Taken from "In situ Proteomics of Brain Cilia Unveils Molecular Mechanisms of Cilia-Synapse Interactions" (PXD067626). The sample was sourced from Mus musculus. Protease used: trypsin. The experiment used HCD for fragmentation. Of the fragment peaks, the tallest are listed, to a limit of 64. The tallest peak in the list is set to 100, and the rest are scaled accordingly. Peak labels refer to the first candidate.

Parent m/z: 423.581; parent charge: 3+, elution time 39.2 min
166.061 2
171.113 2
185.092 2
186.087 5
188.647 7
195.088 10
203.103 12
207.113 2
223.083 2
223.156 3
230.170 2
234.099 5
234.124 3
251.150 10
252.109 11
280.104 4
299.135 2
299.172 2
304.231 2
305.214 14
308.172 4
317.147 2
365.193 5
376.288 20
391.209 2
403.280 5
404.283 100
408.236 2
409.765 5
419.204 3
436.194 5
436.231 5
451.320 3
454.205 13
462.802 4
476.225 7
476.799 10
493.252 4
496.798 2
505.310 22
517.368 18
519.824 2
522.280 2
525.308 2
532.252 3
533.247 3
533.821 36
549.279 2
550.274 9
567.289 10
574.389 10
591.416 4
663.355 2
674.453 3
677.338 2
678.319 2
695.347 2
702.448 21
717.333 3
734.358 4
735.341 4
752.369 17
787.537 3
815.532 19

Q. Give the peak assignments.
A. y2+ +PS 203.103 | y4+ +GG 317.147 | y5+ +H 454.205 | y6+ +L 567.289 | y7+ +Q 695.347 | y8+ +G 752.369 | b1+ +(+304.21)-V 404.283 | b2+ +L 517.368 | b3+ +G 574.389 | b4+ +Q 702.448 | b5+ +L 815.532 | b6++ +H 476.799 | b7++ +G 505.310 | b8++ +G 533.821 | y2-H2O+ 185.092 | y4-H2O+ 299.135 | y5-H2O+ 436.194 | y6-H2O+ 549.279 | y7-H2O+ 677.338 | y7-NH3+ 678.319 | y8-H2O+ 734.358 | y8-NH3+ 735.341 | b7-NH3++ 496.798 | b8-NH3++ 525.308 | a1+ 376.288 | a4+ 674.453 | a5+ 787.537 | int(LG) 171.113 | int(GQ) 186.087 | int(HG) 195.088 | int(LH-CO) 223.156 | int(LH) 251.150 | int(HGG) 252.109 | int(LGQ) 299.172 | int(LHG) 308.172 | int(LHGG) 365.193 | int(GQLH) 436.231 | tag ion 305.214

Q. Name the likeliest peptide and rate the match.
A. (+304.21)-VLGQLHGGPS (99%)

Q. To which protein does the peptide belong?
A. Lysyl endopeptidase (Q7M135, Lysobacter enzymogenes), residues 205 to 214 (shared; other genes: 1).

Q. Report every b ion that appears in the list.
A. b1, b2, b3, b4, b5, b6, b7 and b8.

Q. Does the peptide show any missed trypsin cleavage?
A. No missed sites.